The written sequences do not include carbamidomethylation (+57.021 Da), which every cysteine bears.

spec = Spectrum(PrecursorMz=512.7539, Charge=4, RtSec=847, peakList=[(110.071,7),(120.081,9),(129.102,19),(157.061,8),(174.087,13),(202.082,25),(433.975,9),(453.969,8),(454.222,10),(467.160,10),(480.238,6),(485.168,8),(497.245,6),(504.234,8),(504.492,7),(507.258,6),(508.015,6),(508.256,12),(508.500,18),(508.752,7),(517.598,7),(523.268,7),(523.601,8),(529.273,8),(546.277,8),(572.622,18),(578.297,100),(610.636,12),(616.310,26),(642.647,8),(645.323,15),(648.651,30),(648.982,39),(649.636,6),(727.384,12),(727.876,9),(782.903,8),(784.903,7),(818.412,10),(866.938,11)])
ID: NSNPAMAPRERKAGCKNF
Chance of being right: 0.90
Backbone bonds with an ion: 5 of 17
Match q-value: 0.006
Species: Homo sapiens
Neutral mass: 2046.986 Da
Stretches of unproven order: M6-F18
Assignments: y13^2 = 782.903, y14^2 = 818.412, y15^2 = 866.938, y15^3 = 578.297, y15^4 = 433.975, y16^3 = 616.310, y17^3 = 645.323, b2 = 202.082, y9-H2O^2 = 546.277, a2 = 174.087, precursor-H2O^4 = 508.256, precursor-NH3^4 = 508.500, immonium F = 120.081, precursor-NH3^4+i = 508.752

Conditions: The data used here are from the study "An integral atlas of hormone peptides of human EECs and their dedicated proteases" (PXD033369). Species sampled: Homo sapiens. Lysates: urea lysis, methanol/chloroform peptide extraction; supernatants acidified. Reduction/alkylation, Oasis HLB SPE. Nano-LC C18 (Poroshell 50 cm), 95 min gradient, Orbitrap Exploris 480 DDA, stepped HCD. Peptides analyzed as is, no protease digest. Measured on Orbitrap Exploris 480.